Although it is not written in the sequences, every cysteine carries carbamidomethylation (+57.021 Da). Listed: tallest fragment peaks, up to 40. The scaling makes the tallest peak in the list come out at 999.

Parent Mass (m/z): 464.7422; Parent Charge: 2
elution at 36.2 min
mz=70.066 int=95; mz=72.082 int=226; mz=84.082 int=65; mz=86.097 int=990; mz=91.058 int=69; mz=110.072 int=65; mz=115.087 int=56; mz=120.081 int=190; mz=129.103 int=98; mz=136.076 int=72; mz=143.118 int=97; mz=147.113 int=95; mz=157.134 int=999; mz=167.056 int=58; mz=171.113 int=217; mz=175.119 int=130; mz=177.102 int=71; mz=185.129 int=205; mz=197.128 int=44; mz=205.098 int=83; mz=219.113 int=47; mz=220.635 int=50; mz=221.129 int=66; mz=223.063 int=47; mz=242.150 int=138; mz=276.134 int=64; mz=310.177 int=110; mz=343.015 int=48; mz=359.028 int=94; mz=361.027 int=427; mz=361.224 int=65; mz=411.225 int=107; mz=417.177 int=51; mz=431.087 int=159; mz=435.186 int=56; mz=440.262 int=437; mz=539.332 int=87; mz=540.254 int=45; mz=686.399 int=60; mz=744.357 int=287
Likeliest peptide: ALGFETYK (0.99)
Share of listed intensity explained: 61%
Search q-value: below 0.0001
Protein: Carbamoyl phosphate synthase small chain (carA, Q0RF80)
Location: 314-321
Protein's organism: Frankia alni
Neutral mass: 927.470 Da
Order taken from the database: A1-L2, F4-E5
Peak annotations:
- imm(K-NH3), 84.082
- imm(L/I), 86.097
- imm(F), 120.081
- y1-H2O, 129.103
- imm(Y), 136.076
- internal LG-CO, 143.118
- y1, 147.113
- a2, 157.134
- internal LG, 171.113
- internal GF-CO, 177.102
- b2, 185.129
- internal GF, 205.098
- b3, 242.150
- y2, 310.177
- y3, 411.225
- internal GFET, 435.186
- y6, 744.357

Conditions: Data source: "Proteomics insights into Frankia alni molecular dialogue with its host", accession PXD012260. Source species: Frankia alni ACN14a. Experimental condition: strain: ACN14a. Proteolysis was carried out with trypsin. Acquisition instrument: Q Exactive.